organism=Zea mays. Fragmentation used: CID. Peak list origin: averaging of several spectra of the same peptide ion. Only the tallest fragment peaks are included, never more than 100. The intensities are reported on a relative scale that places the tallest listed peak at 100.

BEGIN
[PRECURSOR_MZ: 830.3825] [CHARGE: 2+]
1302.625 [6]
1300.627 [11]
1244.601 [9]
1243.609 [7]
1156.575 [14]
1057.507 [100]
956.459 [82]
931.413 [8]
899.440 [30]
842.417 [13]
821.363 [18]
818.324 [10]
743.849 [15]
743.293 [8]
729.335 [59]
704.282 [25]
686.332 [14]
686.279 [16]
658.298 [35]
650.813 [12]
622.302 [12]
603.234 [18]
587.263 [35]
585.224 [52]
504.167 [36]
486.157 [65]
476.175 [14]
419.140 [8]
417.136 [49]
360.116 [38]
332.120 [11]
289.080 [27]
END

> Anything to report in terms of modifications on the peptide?
Yes, record acetylation on the N-terminus.

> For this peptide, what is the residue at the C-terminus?
R, that is, arginine.

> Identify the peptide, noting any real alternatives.
(+42.01)-MDAGSVTGGLAAGSHMR
Match probability: 0.99
Runners-up: none in contention

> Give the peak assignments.
289.080 = b2; 332.120 = a3; 360.116 = b3; 417.136 = b4; 476.175 = a5; 486.157 = b5-18; 504.167 = b5; 585.224 = b6-18; 587.263 = y5; 603.234 = b6; 622.302 = y13^2; 650.813 = y14^2; 658.298 = y6; 686.279 = b7-18; 686.332 = y15^2; 704.282 = b7; 729.335 = y7; 743.293 = b8-18; 743.849 = y16^2; 818.324 = b9; 821.363 = parent-18^2; 842.417 = y8; 899.440 = y9; 931.413 = b10; 956.459 = y10; 1057.507 = y11; 1156.575 = y12; 1243.609 = y13; 1244.601 = y13 M+1; 1300.627 = y14